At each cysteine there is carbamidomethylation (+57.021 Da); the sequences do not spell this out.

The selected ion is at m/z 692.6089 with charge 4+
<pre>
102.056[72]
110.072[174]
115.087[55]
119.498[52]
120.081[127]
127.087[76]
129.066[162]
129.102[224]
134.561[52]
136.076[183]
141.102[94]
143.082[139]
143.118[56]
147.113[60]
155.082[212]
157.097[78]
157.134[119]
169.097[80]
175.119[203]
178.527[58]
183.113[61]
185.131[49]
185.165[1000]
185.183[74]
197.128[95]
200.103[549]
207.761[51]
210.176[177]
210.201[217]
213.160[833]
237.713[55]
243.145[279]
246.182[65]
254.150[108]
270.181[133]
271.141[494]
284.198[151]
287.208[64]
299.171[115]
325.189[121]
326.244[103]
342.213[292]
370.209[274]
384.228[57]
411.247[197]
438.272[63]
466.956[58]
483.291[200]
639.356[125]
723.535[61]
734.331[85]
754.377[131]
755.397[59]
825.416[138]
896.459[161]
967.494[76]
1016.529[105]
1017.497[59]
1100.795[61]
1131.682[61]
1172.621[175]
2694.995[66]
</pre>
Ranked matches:
  AGAAVIVLAPGGDAGHAAETAAAADLDHVR, 0.90
Calculated monoisotopic mass: 2766.4049 Da
Explained intensity: 41%
Cleavages seen: 12 of 29
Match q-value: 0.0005
Protein: Biotin carboxylase (accC3, Q0K6K7)
Observed mass: 2766.406 Da
Annotated peaks:
102.056	immonium E
110.072	immonium H
129.066	b2
175.119	y1
200.103	b3
243.145	a4
271.141	b4
284.198	internal AVI
299.171	internal GAAV
326.244	internal IVL
342.213	a5
370.209	b5
411.247	y3
483.291	b6
639.356	y5
754.377	y6
825.416	y7
896.459	y8
967.494	y9

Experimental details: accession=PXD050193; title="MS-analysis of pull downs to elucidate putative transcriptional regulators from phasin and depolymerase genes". Sample source (organism): Cupriavidus necator H16. Promoter pull-down assays with crude protein extracts of a Ralstonia eutropha (Cupriavidus necator) H16-derived PHA copolymer-producing strain were used to find putative transcriptional regulators of the phasin gene phaP1 and the depolymerase genes phaZ3 and phaZ5. Extracts came from the growth phase (24 h, basal PHA) and the PHA-accumulation phase (72 h) on canola oil. Experimental condition: strain: Re2058/pCB113 (derived from H16); material: promoter pull-down eluate from crude protein extract; medium: mineral salts medium with canola oil and urea; treatment: promoter DNA pull-down. Protease used: trypsin. The instrument was Q Exactive HF. Fragment peaks have been charge-reduced to 1+ wherever their charge could be determined.